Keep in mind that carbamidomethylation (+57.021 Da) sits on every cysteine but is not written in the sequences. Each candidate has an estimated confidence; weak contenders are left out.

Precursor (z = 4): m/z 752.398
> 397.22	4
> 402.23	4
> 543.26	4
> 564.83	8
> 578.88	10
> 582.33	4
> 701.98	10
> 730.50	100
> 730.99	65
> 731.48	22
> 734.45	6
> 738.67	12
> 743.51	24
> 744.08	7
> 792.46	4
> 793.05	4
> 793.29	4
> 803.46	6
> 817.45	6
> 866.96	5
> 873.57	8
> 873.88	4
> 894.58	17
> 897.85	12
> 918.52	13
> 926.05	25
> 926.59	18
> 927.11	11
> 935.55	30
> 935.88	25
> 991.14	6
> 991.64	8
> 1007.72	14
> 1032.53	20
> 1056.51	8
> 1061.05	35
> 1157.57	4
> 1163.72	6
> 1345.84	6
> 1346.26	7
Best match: AQASTHGVGLYAPVACAGPLLVNELEALGK - 60%
Observed mass: 3005.563 Da
Interpreted peaks: 578.88 b12 2+ | 734.45 b8-H2O | 873.57 y8 | 894.58 a10 | 926.05 y18 2+ | 1345.84 b27 2+

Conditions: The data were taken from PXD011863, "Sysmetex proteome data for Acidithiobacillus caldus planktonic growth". Taxonomy: Acidithiobacillus caldus. Recorded for this sample: material: planktonic cells. The protease here was trypsin. The instrument used was LTQ Orbitrap Elite. The fragment scans are low resolution (about ±0.5 m/z).